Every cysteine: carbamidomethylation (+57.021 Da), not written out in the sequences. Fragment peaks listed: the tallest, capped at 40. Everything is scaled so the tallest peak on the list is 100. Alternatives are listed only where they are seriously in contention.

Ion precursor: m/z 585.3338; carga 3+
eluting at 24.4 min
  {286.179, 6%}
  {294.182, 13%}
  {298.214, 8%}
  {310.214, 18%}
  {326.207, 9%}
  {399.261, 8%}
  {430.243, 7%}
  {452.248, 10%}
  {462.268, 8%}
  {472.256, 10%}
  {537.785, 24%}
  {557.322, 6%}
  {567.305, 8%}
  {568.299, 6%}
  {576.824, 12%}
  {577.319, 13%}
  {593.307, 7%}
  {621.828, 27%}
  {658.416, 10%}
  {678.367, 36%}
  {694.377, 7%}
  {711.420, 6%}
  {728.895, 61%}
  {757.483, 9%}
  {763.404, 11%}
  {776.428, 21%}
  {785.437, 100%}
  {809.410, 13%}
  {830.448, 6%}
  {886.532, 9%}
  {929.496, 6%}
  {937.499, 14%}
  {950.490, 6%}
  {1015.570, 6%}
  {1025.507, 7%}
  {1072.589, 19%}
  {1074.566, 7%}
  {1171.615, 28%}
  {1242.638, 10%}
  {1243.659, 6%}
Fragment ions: y2 294.182, y4 452.248, y6 694.377, y7 809.410, y8 937.499, y9 1074.566, y9^2+ 537.785, y10 1171.615, y11 1242.638, y11^2+ 621.828, y12^2+ 678.367, y13^2+ 728.895, y14^2+ 785.437, b3 298.214, b4 399.261, y14-H2O^2+ 776.428, int. TIA 286.179
Match: AILTIAPHKDLESAFK - 0.99
Elemental formula: C81H132N20O23; Precursor error: +1.2 ppm; Matched intensity: 66%; Backbone bonds with an ion: 11 of 15; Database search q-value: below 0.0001; Protein match: Peptidase M54 (MXAN_5623, Q1D0R1); Organism: Myxococcus xanthus; Neutral mass: 1752.980 Da; Residues the ladder does not order: A1-I2, L11-E12, S13-A14, F15-K16

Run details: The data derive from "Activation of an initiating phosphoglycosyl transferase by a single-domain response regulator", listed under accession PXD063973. Sample organism: Myxococcus xanthus DK 1622. Conditions of this sample: strain: DK1622 background; material: cells. Proteolytic enzyme: trypsin. Peptides were fragmented with HCD and the spectra were recorded on Orbitrap Exploris 480.